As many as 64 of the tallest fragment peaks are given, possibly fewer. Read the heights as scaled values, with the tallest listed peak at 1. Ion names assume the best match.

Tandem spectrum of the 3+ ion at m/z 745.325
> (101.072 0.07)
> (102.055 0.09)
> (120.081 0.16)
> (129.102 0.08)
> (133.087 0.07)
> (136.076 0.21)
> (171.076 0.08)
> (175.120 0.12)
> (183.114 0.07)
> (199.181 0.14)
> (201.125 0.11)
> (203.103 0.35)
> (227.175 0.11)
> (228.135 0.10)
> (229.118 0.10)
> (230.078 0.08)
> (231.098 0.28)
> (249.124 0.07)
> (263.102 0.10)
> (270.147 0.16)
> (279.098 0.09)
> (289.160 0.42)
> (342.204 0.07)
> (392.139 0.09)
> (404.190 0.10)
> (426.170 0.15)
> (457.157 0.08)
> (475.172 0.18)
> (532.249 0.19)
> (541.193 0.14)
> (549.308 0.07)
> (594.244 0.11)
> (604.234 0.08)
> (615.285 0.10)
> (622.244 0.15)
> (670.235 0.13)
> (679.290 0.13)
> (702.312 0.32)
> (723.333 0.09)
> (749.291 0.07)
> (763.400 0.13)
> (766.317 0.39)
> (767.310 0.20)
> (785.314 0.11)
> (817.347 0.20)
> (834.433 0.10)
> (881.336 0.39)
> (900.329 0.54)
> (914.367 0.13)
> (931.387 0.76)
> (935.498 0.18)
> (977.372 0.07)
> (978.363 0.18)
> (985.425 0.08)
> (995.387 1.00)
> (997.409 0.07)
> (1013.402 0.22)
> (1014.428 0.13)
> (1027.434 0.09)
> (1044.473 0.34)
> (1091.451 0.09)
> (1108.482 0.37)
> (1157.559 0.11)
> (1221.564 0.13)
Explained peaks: 175.120 -> y1 | 289.160 -> y2 | 404.190 -> y3 | 532.249 -> y4 | 679.290 -> y5 | 766.317 -> y6 | 881.336 -> y7 | 995.387 -> y8 | 1108.482 -> y9 | 1221.564 -> y10 | 231.098 -> b2 | 475.172 -> b4 | 622.244 -> b5 | 785.314 -> b6 | 900.329 -> b7 | 1013.402 -> b8 | 615.285 -> y5-64 | 749.291 -> y6-17 | 817.347 -> y7-64 | 931.387 -> y8-64 | 977.372 -> y8-18 | 978.363 -> y8-17 | 1044.473 -> y9-64 | 1091.451 -> y9-17 | 1157.559 -> y10-64 | 457.157 -> b4-18 | 604.234 -> b5-18 | 203.103 -> a2 | 594.244 -> a5 | 985.425 -> a8 | 199.181 -> internal-IL-28 | 201.125 -> internal-DI-28 | 227.175 -> internal-IL | 228.135 -> internal-IN | 229.118 -> internal-DI | 230.078 -> internal-ND | 263.102 -> internal-DF | 279.098 -> internal-YD | 342.204 -> internal-DIL | 426.170 -> internal-DFY | 541.193 -> internal-DFYD | 101.072 -> immonium Q | 102.055 -> immonium E | 120.081 -> immonium F | 136.076 -> immonium Y
Leading candidate: TEEDFYDILINDSM[+15.9949]QDNR
ID confidence: 0.99
Not ruled out: none close
Chemical formula: C93H140N24O38S; Bonds covered: 15 of 17; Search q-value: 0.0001; Taxon: Saccharomyces cerevisiae

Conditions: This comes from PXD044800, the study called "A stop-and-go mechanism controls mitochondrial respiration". Biological source: Saccharomyces cerevisiae. Mitochondria solubilised in digitonin for blue-native PAGE slices, or in Laemmli buffer for SDS-PAGE sections; in-gel tryptic digestion; nano-LC C18 reversed phase; Orbitrap Exploris 480, positive mode, data-dependent HCD MS/MS, label-free. Experimental condition: material: mitochondria. Proteolysis was carried out with trypsin. These spectra were measured on Orbitrap Exploris 480.